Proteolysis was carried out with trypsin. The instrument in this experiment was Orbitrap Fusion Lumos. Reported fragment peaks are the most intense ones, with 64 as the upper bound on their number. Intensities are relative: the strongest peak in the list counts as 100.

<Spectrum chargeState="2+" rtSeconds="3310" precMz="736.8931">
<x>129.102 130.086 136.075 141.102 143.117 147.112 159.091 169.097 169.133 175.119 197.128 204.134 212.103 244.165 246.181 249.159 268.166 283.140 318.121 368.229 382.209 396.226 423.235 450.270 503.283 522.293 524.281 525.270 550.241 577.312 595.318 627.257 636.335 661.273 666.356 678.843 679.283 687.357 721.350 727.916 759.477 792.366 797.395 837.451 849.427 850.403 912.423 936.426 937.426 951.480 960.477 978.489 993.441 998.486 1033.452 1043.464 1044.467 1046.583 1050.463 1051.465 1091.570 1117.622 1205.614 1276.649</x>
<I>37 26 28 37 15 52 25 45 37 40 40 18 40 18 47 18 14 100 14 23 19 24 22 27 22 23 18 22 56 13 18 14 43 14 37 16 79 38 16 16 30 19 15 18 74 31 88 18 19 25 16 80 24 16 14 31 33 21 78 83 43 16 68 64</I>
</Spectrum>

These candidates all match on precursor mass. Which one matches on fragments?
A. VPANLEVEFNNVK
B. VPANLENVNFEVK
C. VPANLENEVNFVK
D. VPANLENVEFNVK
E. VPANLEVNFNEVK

Candidate B.

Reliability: 99%
Explained peaks: y1 at 147.112, y2 at 246.181, y4 at 522.293, y5 at 636.335, y8 at 978.489, y9 at 1091.570, y10 at 1205.614, y11 at 1276.649, y12++ at 687.357, b2 at 197.128, b3 at 268.166, b4 at 382.209, b8 at 837.451, b9 at 951.480, y1-H2O at 129.102, y1-NH3 at 130.086, y8-H2O at 960.477, y12-NH3++ at 678.843, b7-NH3 at 721.350, a2 at 169.133, int PAN at 283.140, int PANL at 396.226, int PANLE at 525.270